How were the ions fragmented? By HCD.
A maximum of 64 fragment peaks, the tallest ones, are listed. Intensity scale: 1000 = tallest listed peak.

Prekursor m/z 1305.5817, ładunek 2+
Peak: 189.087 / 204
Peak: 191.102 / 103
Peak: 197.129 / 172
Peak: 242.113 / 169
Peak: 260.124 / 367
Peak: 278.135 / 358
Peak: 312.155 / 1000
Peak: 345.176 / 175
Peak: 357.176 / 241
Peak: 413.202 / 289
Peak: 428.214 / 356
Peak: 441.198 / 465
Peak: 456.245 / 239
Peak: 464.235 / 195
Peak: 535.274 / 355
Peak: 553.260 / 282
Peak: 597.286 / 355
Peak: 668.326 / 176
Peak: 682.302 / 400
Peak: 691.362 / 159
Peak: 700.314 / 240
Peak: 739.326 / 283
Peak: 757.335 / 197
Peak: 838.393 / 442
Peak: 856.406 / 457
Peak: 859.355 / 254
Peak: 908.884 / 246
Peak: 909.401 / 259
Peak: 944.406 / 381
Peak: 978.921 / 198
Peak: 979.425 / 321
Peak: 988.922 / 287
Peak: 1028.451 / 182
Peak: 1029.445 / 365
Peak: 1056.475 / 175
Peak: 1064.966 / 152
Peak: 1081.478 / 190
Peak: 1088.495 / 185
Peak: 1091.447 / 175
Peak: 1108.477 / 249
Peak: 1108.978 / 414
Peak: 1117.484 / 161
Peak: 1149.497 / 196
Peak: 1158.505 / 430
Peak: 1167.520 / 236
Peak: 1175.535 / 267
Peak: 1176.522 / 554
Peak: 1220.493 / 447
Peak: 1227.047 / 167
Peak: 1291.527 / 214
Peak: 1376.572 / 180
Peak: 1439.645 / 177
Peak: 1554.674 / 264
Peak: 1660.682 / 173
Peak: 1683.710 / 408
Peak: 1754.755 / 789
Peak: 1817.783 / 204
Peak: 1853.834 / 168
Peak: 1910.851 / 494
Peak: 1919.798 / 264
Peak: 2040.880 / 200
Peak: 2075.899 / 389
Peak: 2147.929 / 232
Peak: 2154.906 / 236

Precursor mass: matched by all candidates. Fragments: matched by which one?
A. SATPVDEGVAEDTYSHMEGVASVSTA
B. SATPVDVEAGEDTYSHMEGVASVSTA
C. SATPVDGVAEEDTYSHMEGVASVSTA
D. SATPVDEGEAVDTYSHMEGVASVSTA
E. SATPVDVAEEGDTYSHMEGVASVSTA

(A)
The matched b and y ions number 24 for A, 19 for B, 19 for C, 22 for D and 18 for E.

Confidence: confident
Interpreted peaks:
189.09	int ST
191.10	y2
197.13	int PV
242.11	b3-H2O
260.12	b3
278.14	y3
312.16	int PVD
345.18	int ASVS
357.18	b4
413.20	int TPVD
441.20	int PVDE
456.25	b5
464.24	y5
535.27	y6
553.26	b6-H2O
597.29	int PVDEGV
682.30	b7-H2O
691.36	y8
700.31	b7
739.33	b8-H2O
757.34	b8
838.39	b9-H2O
856.41	b9
1029.45	b20-H2O²⁺
1056.48	b11
1064.97	b21-H2O²⁺
1088.50	y11
1108.48	b22-H2O²⁺
1108.98	b22-H2O²⁺ isotope
1117.48	b22²⁺
1175.54	y12
1439.65	y14
1554.67	y15
1683.71	y16
1754.76	y17
1853.83	y18
1910.85	y19
1919.80	b18
2075.90	b20
2154.91	y21